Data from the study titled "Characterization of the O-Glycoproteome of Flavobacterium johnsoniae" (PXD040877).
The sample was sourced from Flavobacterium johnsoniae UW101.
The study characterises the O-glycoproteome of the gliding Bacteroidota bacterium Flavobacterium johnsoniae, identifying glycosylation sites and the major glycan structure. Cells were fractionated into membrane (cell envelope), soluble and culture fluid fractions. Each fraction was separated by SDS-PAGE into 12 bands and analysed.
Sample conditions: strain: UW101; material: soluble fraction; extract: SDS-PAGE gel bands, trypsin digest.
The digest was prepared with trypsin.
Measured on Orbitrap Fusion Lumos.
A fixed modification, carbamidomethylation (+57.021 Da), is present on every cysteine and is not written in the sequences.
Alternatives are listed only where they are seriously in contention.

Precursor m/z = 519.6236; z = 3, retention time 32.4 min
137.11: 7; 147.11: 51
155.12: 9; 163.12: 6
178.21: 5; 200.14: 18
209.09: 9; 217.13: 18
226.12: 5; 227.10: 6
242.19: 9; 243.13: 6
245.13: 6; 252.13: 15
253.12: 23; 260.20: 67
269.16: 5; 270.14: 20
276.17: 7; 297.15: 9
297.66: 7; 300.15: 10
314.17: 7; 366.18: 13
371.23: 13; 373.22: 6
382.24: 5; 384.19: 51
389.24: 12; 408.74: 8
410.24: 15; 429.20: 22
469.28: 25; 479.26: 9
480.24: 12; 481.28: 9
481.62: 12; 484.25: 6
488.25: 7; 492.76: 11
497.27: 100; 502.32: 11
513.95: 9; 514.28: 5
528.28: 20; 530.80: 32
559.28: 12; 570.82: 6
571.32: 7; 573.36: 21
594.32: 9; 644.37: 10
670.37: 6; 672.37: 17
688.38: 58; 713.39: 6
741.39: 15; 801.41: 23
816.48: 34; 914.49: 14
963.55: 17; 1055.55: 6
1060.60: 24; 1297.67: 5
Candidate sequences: {"[+26.0157]-DKNIPFKDAIELK": 0.90}
Modifications: an acetaldehyde adduct on the N-terminus
Mass error: -7.7 ppm
Species: Flavobacterium johnsoniae
Precursor neutral mass: 1555.849 Da
Order not shown by the fragments: D1-K2
Fragment assignments:
147.11	y1
217.13	internal-PF-CO
242.19	y2-H2O
243.13	internal-IE
245.13	internal-PF
252.13	b2-H2O
253.12	b2-NH3
260.20	y2
270.14	b2
276.17	internal-FK
297.66	b5²⁺
300.15	internal-DAI
314.17	internal-AIE
366.18	b3-H2O
371.23	y3-H2O
373.22	internal-PFK
384.19	b3
389.24	y3
408.74	y7²⁺
429.20	internal-DAIE
469.28	a4
479.26	b4-H2O
480.24	b4-NH3
488.25	internal-PFKD
492.76	b8²⁺
497.27	b4
502.32	y4
513.95	p-NH3³⁺
528.28	b9²⁺
530.80	y9²⁺
559.28	internal-PFKDA
573.36	y5
594.32	b5
644.37	y11²⁺
670.37	y6-H2O
672.37	internal-PFKDAI
688.38	y6
713.39	a6
741.39	b6
816.48	y7
963.55	y8
1055.55	b9
1060.60	y9
1297.67	b11